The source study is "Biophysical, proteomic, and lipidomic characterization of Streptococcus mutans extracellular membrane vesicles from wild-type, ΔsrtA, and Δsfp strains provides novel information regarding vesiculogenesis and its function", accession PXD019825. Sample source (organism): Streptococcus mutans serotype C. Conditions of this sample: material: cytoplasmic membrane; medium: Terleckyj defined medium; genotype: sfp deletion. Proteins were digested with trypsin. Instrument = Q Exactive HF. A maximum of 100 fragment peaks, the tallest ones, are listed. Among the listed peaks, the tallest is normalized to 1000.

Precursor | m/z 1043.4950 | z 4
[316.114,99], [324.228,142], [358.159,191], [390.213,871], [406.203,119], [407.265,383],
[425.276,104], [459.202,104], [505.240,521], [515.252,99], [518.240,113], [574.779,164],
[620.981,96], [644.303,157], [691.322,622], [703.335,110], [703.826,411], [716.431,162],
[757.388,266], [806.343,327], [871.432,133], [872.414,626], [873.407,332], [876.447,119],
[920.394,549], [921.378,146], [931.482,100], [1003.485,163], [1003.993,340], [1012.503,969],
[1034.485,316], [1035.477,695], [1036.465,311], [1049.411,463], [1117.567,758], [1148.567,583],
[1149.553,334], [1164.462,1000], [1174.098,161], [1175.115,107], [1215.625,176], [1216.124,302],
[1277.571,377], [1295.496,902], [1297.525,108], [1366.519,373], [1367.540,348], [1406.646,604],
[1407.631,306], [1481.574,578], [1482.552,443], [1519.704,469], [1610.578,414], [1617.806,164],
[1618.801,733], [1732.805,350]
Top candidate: RSAAEQ[Deamidated]IDYIEELVNKYPIITIEDAMDENDWDGWK (0.95)
Calculated monoisotopic mass: 4169.9416 Da
Intensity explained: 78%
Backbone bonds with an ion: 25 of 34
Source protein: Enolase (eno, Q8DTS9)
Species: Streptococcus mutans
What each peak is: [(316.114, "internal EDA"), (324.228, "internal PII"), (358.159, "internal Q[Deamidated]ID"), (390.213, "y3"), (425.276, "internal PIIT"), (505.240, "y4"), (515.252, "b5"), (518.240, "b9²⁺"), (574.779, "b10²⁺"), (620.981, "b16³⁺"), (644.303, "b6"), (691.322, "y5"), (703.826, "b12²⁺"), (757.388, "b7"), (806.343, "y6"), (872.414, "b8"), (920.394, "y7"), (1003.485, "b17-H2O²⁺"), (1003.993, "b17-NH3²⁺"), (1012.503, "b17²⁺"), (1035.477, "b9"), (1049.411, "y8"), (1117.567, "b19²⁺"), (1148.567, "b10"), (1164.462, "y9"), (1174.098, "b20²⁺"), (1215.625, "b21-H2O²⁺"), (1216.124, "b21-NH3²⁺"), (1295.496, "y10"), (1366.519, "y11"), (1406.646, "b12"), (1481.574, "y12"), (1519.704, "b13"), (1610.578, "y13"), (1617.806, "b28-NH3²⁺"), (1618.801, "b14"), (1732.805, "b15")]